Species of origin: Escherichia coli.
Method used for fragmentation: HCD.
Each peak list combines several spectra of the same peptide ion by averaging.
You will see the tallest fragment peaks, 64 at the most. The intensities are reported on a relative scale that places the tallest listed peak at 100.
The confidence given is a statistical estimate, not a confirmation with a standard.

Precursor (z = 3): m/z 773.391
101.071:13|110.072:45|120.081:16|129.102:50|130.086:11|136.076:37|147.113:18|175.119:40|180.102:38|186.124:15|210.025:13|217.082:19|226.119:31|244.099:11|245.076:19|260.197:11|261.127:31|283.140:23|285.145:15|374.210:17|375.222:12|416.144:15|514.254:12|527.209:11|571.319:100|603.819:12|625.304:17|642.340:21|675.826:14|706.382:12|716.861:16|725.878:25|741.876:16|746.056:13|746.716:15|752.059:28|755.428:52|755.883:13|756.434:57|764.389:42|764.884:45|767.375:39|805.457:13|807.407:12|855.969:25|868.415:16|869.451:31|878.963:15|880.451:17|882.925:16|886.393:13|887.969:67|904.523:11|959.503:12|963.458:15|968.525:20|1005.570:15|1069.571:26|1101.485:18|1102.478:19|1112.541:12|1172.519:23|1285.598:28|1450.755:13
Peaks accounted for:
m/z 175.119: y1 +R
m/z 869.451: y7
m/z 968.525: y8 +V
m/z 1069.571: y9 +T
m/z 603.819: y10²⁺ +H
m/z 1450.755: y12 +PF
m/z 725.878: y12²⁺
m/z 887.969: y15²⁺ +PQV
m/z 245.076: b2 +DE
m/z 416.144: b4 +NG
m/z 868.415: b8
m/z 1112.541: b10 +PF
m/z 625.304: b11²⁺ +H
m/z 675.826: b12²⁺ +T
m/z 805.457: y7-CH4SO
m/z 904.523: y8-CH4SO
m/z 1005.570: y9-CH4SO
m/z 855.969: y15-CH4SO²⁺
m/z 878.963: y15-H2O²⁺
m/z 527.209: b5-NH3
m/z 217.082: a2
m/z 752.059: precursor-CH4SO³⁺
m/z 101.071: immonium Q
m/z 110.072: immonium H
m/z 120.081: immonium F
m/z 136.076: immonium Y
Best candidate: DENGKPQVPFHTVYM[Oxidation]TGLIR
Match confidence: high
Mods: oxidation on M15
Elemental formula: C103H160N28O31S
Calculated mass: 2317.1525 Da
Explained intensity: 38%
From protein: Valine--tRNA ligase (valS, P07118)